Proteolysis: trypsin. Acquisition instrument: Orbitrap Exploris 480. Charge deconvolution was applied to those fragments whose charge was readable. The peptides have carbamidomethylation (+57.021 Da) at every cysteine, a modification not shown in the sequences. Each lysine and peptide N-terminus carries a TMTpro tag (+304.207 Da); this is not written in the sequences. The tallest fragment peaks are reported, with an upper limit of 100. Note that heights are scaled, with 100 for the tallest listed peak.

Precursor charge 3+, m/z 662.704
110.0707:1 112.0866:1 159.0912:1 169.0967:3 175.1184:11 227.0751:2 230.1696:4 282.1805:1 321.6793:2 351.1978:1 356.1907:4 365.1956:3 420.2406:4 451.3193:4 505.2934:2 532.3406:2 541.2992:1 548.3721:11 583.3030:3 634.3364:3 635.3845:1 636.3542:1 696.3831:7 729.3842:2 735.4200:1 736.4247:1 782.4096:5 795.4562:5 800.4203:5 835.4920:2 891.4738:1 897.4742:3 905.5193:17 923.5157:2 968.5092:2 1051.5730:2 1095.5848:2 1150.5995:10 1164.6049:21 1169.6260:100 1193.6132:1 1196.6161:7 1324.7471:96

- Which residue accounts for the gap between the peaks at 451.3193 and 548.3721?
  The match is proline (P): gap 97.0528, residue mass 97.0528.

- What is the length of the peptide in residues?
  It contains 13 residues.

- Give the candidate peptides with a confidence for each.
    AEHSAPALEIDPK	probable, 90%

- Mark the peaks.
  immonium H 110.0707, b3++ 321.6793, b4-H2O++ 356.1907, b4++ 365.1956, y1 451.3193, b2 505.2934, b8++ 541.2992, y2 548.3721, b4 729.3842, b5-H2O 782.4096, b5 800.4203, b6 897.4742, y5 905.5193, b7 968.5092

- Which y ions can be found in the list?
  y1, y2 and y5.

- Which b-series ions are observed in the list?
  b2, b3, b4, b5, b6, b7 and b8.

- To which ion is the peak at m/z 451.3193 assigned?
  At m/z 451.3193 the ion is y1, which denotes the last residue (K), charge 1+.

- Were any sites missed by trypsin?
  Missed sites: 0.